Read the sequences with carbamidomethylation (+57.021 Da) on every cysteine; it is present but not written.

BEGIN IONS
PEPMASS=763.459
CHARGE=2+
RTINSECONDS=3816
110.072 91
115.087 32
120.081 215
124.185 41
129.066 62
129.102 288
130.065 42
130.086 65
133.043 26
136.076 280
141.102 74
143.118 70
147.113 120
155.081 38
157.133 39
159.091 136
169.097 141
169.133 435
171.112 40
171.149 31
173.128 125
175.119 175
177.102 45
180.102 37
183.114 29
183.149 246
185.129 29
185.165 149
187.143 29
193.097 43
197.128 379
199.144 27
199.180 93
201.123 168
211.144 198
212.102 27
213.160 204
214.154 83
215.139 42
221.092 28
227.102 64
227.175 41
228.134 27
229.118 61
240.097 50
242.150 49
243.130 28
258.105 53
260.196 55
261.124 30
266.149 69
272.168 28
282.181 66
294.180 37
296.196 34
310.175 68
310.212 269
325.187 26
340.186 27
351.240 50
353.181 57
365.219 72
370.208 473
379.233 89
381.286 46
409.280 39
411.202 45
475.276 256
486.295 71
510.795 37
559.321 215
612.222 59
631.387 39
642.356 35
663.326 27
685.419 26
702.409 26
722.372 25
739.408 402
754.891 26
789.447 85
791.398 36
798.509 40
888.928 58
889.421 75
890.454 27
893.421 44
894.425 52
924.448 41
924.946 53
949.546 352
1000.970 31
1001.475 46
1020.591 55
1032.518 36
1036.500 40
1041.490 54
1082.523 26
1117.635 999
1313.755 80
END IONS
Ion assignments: y1 +R = 175.119, y6 = 642.356, y7 +P = 739.408, y7++ = 370.208, y9 +PL = 949.546, y9++ = 475.276, y10 +A = 1020.591, y10++ = 510.795, y11 +P = 1117.635, y11++ = 559.321, y13 +PV = 1313.755, b2 +VL = 213.160, b3 +P = 310.212, b4 +V = 409.280, a2 = 185.165, a4 = 381.286, internal-LAG = 242.150, internal-PAP = 266.149, internal-APL = 282.181, internal-PVP = 294.180, internal-PEL = 340.186, internal-PVPA = 365.219, internal-PAPL = 379.233
Best match: VLPVPAPLPPELAGR
Reliability: confident
Calculated mass: 1524.9028 Da
Share of listed intensity explained: 43%
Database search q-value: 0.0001
Source protein: Extradiol ring-cleavage dioxygenase, class III enzyme, subunit B (Moth_2295, Q2RG57)
Protein positions: 313-327
Order not shown by the fragments: V1-L2, P7-L8, P10-G14

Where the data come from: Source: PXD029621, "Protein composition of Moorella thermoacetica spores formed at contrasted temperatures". Sample source (organism): Moorella thermoacetica ATCC 39073. Sample conditions: strain: ATCC 39073; material: spores; treatment: sporulation at 55 °C; medium: meat liver agar; extract: total spore protein extract. Proteins were digested with trypsin. The measurements used Exactive Plus as the mass spectrometer and HCD for fragmentation.